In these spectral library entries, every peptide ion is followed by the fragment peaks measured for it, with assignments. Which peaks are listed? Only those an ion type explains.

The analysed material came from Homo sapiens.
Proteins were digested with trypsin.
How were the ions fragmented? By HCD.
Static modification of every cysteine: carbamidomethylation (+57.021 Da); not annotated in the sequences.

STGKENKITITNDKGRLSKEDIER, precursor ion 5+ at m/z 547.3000
161.092 (297) a2
175.119 (191) y1
186.124 (150) int GK
187.144 (328) int IT-CO
189.087 (241) b2
215.139 (146) int IT
304.163 (59) y2
364.191 (61) b7-H2O++
373.196 (57) b7++
417.247 (105) y3
420.733 (142) b8-H2O++
429.739 (196) b8++
444.254 (212) y11+++
520.609 (64) y13+++
529.892 (59) y23^5
530.092 (106) y23^5 isotope
530.294 (58) y23^5 2nd isotope
543.695 (148) prec-H2O^5
543.896 (390) prec-NH3^5
544.095 (341) prec-NH3^5 isotope
544.294 (174) prec-NH3^5 2nd isotope
544.497 (96) prec-NH3^5 3rd isotope
554.293 (302) y14+++
591.988 (275) y15+++
601.832 (102) y10++
625.671 (999) y16+++
663.366 (287) y17+++
665.876 (106) y11++
723.392 (63) y12++
745.386 (190) b7
780.413 (92) y13++
780.913 (96) y13++ isotope
787.094 (63) y20+++
830.936 (404) y14++
P(correct): 0.90

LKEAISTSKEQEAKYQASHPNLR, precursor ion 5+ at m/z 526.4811
102.055 (158) immonium E
110.072 (604) immonium H
136.076 (199) immonium Y
175.119 (164) y1
213.123 (135) b4-NH3++
242.186 (321) b2
250.153 (870) y4++
402.246 (173) y3
428.899 (293) y11+++
442.266 (133) b4
499.299 (998) y4
503.864 (269) y22^5
504.065 (255) y22^5 isotope
504.265 (189) y22^5 2nd isotope
523.078 (135) prec-NH3^5
523.279 (137) prec-NH3^5 isotope
543.278 (382) y9++
600.312 (130) y15+++
607.326 (167) y10++
629.322 (328) y16+++
663.005 (358) y17+++
692.016 (999) y18+++
723.391 (130) y6
729.710 (260) y19+++
794.427 (131) y7
P(correct): 0.99